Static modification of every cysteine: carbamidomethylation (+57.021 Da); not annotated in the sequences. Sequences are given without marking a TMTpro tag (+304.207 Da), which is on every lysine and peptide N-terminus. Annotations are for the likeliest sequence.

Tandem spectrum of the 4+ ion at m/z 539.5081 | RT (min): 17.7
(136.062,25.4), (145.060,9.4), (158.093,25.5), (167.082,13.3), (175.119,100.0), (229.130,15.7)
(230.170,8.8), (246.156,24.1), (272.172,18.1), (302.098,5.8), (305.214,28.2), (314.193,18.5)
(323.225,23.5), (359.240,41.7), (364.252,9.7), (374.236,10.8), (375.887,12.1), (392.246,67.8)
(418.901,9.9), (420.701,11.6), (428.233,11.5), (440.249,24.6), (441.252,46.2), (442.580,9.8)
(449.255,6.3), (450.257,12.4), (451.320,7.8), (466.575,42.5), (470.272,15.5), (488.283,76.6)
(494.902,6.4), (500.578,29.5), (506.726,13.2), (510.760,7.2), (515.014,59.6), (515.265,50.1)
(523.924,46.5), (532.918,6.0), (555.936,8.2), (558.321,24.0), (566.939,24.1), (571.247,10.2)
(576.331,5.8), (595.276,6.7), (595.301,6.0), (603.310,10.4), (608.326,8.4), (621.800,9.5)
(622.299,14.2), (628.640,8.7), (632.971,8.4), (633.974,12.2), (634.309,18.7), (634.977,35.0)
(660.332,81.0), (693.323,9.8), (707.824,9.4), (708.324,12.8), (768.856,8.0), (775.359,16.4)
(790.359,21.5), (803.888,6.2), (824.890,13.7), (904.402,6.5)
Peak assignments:
ion	m/z
y1-NH3	158.093
y1	175.119
y2-NH3	229.130
y2	246.156
int. EDG	302.098
tag ion	305.214
y3	359.240
a1	364.252
b1	392.246
y4-H2O	470.272
y4	488.283
y13+++	500.578
parent-H3PO4++++	515.014
parent-H3PO4++++ M+1	515.265
b3-H3PO4	558.321
y10++	595.276
y5	603.310
y6	660.332
y12-NH3++	693.323
y7	775.359
y8	904.402
Top hit: SPS[Phospho]PGRREEDGDELAR
Est. probability: 95%
Monoisotopic mass: 2154.0027 Da; Explained intensity: 52%; Bond coverage: 11 of 15; Organism: Mus musculus; Stretches of unproven order: P2-S3, P4-R6, R7-E8

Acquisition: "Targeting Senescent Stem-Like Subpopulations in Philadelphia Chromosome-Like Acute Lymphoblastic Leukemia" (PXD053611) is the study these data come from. Taxonomy: Mus musculus. The sample: run type: fraction series; material: leukemia cells from xenograft; health: CRLF2-rearranged Ph-like B-cell acute lymphoblastic leukemia; treatment: ruxolitinib in vivo; extract: TiO2 phosphopeptide enrichment; mixed channels: ruxolitinib 0, 3, 7, 28, 56 days in two xenograft models; fraction: 7. The digest was prepared with trypsin. Instrument: Q Exactive HF; fragmentation: HCD.